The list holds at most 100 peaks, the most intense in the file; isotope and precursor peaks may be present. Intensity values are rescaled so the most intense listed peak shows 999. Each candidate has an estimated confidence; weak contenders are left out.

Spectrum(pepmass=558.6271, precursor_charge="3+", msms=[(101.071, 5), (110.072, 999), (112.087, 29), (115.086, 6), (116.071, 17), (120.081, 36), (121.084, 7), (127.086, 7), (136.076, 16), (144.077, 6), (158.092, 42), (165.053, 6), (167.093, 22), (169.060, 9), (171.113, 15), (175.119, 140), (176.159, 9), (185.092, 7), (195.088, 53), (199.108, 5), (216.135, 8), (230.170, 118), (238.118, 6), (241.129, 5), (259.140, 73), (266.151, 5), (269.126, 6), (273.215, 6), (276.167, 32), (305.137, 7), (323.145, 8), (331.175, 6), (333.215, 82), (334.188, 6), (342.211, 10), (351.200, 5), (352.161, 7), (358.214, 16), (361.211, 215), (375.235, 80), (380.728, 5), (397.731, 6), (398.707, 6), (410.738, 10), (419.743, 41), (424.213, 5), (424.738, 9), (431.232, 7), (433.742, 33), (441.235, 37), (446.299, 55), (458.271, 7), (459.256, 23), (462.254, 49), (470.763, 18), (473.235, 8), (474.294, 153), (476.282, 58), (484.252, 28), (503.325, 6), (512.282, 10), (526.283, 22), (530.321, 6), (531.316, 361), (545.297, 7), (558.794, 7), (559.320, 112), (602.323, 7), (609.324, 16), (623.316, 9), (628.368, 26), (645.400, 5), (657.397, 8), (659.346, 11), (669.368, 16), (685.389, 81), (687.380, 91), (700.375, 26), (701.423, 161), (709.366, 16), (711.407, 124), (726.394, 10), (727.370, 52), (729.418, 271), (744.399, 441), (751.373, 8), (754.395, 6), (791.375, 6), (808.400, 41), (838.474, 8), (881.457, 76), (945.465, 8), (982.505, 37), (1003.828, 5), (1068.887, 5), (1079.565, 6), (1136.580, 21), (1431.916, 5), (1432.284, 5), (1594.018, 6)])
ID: (tmt)-MIGPTHGQM(ox)TVTR
Certainty: 99%
Error: +0.2 ppm; Matched intensity: 86%; Cleavages seen: 12 of 12; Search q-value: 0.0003; From protein: Tyrosine-protein kinase JAK1 (JAK1, P23458); Protein's organism: Homo sapiens; Precursor neutral mass: 1672.859 Da
What each peak is: 110.072 imm H, 744.399 y7-CH4SO, 531.316 b3, 729.418 b5, 361.211 b1, 701.423 a5, 474.294 b2, 175.119 y1, 711.407 b5-H2O, 230.170 whole tag, 559.320 y5-CH4SO, 687.380 y6-CH4SO, 333.215 a1, 375.235 y3, 881.457 y8-CH4SO, 259.140 y2-NH3, 476.282 y4, 446.299 a2, 195.088 internal HG, 462.254 b7++, 158.092 y1-NH3, 808.400 y7, 982.505 y9-CH4SO, 441.235 y8-CH4SO++, 433.742 b6++, 276.167 y2, 112.087 imm R-NH3, 628.368 b4, 459.256 y4-NH3, 526.283 b8++, 167.093 internal HG-CO, 1136.580 y11-CH4SO, 171.113 internal IG, 623.316 y5, 424.738 b6-H2O++, 323.145 internal HGQ, 473.235 y8++, 945.465 y8, 751.373 y6, 458.271 y4-H2O, 503.325 a3, 791.375 y7-NH3, 1079.565 y10-CH4SO, 101.071 imm Q, 199.108 internal PT

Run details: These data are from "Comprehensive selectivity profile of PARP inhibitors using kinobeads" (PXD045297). Origin (species): Homo sapiens. Kinobeads competition pull-down with PARP inhibitors (olaparib, talazoparib, niraparib) in a lysate mix of human cell lines and placenta, in a 9-point dose-response with TMT quantification. The aim is to find kinase off-targets of each inhibitor. Digest: trypsin.